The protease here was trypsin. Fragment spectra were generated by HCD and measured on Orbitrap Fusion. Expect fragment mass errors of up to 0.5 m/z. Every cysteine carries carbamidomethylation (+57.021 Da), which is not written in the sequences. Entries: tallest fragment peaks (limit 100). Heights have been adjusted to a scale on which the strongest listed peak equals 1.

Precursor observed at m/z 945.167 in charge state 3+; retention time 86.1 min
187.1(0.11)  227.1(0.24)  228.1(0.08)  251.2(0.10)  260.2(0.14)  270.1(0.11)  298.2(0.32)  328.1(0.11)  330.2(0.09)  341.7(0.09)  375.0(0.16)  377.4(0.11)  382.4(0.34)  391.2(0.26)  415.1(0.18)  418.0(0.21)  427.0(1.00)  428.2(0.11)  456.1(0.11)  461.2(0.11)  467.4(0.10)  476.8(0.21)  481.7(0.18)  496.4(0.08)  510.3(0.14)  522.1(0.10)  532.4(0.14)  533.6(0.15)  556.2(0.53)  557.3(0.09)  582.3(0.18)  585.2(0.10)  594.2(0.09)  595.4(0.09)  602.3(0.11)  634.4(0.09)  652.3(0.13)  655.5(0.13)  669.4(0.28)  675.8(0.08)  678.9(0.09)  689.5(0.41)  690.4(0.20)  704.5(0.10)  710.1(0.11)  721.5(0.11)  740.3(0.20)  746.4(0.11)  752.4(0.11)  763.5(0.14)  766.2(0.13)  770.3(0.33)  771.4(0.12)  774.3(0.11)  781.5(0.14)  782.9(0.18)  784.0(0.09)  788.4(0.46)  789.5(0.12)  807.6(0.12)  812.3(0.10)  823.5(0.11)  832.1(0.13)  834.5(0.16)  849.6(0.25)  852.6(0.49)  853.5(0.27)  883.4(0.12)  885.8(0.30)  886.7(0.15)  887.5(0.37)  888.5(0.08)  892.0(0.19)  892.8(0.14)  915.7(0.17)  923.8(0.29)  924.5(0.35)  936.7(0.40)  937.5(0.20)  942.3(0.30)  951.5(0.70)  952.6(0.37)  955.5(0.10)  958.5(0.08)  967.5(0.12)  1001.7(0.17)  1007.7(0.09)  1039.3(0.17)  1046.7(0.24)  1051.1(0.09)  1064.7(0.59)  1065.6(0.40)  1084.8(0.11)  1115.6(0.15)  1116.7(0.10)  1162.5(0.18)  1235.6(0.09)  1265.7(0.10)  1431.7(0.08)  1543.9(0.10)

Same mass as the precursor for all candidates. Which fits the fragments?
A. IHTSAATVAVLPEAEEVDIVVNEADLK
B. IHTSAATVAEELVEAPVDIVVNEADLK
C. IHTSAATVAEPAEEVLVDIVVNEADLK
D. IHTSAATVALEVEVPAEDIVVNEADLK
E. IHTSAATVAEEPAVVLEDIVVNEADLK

IHTSAATVAVLPEAEEVDIVVNEADLK, choice A.

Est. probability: 0.99
Explained peaks:
b2	251.2
y2	260.2
b9²⁺	427.0
b5	510.3
y6	689.5
y6 13C	690.4
b8-H2O or y14-H2O²⁺	763.5
b8	781.5
y7	788.4
y7 13C	789.5
b9-H2O	834.5
b9	852.6
b9 13C	853.5
y16²⁺	885.8
y8	887.5
y8 13C	888.5
y17²⁺	942.3
b10	951.5
b10 13C	952.6
b11-H2O	1046.7
b11	1064.7
b11 13C	1065.6
y10	1115.6
y10 13C	1116.7
y14	1543.9